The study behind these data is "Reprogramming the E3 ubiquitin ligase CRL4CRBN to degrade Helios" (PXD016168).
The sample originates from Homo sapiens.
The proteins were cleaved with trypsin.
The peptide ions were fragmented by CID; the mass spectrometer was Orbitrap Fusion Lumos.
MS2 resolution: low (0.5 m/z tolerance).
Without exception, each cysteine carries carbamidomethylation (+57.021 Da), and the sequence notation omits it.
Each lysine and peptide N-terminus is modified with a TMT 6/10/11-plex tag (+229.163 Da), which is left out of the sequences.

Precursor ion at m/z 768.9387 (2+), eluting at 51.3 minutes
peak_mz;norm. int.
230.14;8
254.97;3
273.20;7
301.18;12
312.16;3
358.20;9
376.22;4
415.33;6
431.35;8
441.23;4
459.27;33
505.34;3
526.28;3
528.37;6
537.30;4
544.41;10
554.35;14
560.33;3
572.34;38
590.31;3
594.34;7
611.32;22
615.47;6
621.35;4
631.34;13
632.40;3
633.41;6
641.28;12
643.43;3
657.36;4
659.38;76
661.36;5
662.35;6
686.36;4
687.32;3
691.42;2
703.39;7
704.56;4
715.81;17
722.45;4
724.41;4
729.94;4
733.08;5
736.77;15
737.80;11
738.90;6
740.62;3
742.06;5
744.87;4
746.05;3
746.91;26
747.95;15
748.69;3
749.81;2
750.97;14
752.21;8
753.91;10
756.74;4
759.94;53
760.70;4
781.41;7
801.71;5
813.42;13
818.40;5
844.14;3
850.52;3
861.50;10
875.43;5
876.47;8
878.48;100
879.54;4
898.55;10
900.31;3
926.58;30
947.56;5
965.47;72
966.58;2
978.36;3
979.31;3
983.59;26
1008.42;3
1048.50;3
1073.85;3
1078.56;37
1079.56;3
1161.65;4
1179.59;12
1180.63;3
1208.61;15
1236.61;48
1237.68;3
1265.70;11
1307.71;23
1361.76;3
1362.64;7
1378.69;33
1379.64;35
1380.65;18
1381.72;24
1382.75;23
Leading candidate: AGTLSPGLGPQGPR, probability 99%
Modified residues: only the fixed ones
Formula: C64[13C]4H114N19[15N]O20
Calculated monoisotopic mass: 1535.8623 Da
Precursor error: +0.4 ppm
Share of listed intensity explained: 61%
From protein: Inositol-pentakisphosphate 2-kinase (IPPK, Q9H8X2)
Protein positions: 278-291
Precursor neutral mass: 1535.863 Da
Peaks accounted for:
273.20  a1
301.18  b1
312.16  y3-NH3
358.20  b2
431.35  a3
441.23  b3-H2O
459.27  b3
537.30  y5-NH3
544.41  a4
554.35  b4-H2O or y5
572.34  b4
590.31  y12(2+)
594.34  y6-NH3
611.32  y6
631.34  a5
641.28  b5-H2O
659.38  b5
724.41  y7
759.94  p-H2O(2+)
781.41  y8
813.42  b7
861.50  y9-NH3
878.48  y9
879.54  y9 iso1
898.55  a8
926.58  b8
947.56  y10-H2O
965.47  y10
966.58  y10 iso1
983.59  b9
1078.56  y11
1079.56  y11 iso1
1161.65  y12-H2O
1179.59  y12
1208.61  b11
1236.61  y13
1265.70  b12